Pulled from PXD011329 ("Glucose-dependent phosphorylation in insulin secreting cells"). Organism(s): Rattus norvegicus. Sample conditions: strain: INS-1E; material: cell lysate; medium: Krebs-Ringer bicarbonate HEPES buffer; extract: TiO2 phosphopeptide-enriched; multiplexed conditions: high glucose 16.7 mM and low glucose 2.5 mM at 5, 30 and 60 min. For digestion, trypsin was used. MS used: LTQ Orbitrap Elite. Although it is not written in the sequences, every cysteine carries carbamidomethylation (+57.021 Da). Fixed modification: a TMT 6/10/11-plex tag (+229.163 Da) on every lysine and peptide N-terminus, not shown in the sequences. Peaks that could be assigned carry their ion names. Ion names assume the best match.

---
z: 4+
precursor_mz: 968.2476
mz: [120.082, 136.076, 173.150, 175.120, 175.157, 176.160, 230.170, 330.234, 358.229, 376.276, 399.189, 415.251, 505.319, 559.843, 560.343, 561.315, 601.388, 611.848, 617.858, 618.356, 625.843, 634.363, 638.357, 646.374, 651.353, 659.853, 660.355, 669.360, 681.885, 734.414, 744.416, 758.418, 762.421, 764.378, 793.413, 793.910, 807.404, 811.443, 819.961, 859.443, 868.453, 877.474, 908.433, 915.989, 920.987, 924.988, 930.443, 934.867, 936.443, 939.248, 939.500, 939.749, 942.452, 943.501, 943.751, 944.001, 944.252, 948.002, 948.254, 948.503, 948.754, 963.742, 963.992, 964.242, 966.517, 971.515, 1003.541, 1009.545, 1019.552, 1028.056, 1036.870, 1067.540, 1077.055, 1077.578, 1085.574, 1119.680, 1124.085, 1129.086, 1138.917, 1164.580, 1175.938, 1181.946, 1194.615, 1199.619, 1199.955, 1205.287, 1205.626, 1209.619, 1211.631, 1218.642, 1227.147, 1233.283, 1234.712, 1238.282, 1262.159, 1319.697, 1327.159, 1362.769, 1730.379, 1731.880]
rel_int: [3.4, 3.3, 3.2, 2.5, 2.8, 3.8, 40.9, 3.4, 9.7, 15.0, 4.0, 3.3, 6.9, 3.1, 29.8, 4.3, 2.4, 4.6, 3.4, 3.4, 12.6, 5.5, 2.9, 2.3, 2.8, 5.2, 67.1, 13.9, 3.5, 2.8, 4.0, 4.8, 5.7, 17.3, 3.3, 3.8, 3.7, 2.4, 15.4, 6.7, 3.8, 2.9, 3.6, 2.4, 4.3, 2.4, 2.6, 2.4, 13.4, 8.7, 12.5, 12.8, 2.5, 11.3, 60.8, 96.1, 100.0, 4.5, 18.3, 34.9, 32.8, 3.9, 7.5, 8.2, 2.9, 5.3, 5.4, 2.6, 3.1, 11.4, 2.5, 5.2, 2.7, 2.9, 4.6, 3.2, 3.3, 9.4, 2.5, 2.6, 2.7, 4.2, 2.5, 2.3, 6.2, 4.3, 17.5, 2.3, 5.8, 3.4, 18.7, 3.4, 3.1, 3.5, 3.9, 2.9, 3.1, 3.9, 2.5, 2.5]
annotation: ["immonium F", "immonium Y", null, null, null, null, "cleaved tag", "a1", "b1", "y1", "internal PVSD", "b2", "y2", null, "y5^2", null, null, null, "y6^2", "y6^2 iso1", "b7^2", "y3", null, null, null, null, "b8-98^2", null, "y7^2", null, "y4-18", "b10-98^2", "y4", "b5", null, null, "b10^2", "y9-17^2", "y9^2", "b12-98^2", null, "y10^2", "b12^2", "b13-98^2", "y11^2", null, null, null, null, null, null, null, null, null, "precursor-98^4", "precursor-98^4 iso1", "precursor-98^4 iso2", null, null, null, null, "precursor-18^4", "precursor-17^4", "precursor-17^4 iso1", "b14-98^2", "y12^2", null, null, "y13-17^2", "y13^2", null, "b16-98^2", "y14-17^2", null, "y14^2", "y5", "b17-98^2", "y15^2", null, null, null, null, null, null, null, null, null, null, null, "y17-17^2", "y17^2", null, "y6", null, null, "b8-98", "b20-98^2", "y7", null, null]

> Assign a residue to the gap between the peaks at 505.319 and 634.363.
The separation is 129.044, consistent with glutamate (E) at residue mass 129.043.

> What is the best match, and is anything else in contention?
QGFSDKES[Phospho]PVSDLTSDLYQDKQEEK (near certain, 99%)

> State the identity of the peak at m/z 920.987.
mz=920.987; ion=y11^2; description=the last 11 residues (SDLYQDKQEEK), charge 2+

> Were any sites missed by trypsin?
Cleavage did not occur after K6 and K21; the total is 2.